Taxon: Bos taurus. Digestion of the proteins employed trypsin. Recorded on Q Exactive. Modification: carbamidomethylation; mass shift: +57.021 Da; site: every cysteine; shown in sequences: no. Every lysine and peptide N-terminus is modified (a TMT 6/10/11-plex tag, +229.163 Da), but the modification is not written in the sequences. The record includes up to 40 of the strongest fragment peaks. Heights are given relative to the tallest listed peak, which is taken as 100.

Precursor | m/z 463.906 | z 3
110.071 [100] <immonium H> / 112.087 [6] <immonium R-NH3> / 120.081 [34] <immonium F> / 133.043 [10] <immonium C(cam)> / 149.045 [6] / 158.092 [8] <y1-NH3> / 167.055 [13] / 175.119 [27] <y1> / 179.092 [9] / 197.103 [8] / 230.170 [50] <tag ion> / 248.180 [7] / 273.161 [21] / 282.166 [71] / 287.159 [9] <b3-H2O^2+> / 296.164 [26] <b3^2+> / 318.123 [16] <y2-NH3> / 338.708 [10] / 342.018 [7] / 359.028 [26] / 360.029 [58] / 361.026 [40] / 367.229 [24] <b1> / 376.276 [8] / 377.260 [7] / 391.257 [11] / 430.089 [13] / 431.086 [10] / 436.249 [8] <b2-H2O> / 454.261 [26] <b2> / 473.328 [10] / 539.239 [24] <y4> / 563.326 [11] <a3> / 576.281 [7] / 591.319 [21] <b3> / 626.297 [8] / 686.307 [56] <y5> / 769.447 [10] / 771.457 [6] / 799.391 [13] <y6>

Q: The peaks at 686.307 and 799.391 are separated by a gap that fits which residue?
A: The step is 113.084; leucine or isoleucine (L/I) has residue mass 113.084 and matches it.

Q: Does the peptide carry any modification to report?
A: No, there is none to report.

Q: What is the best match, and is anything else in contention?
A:
#1 HSHIFGFCR	99%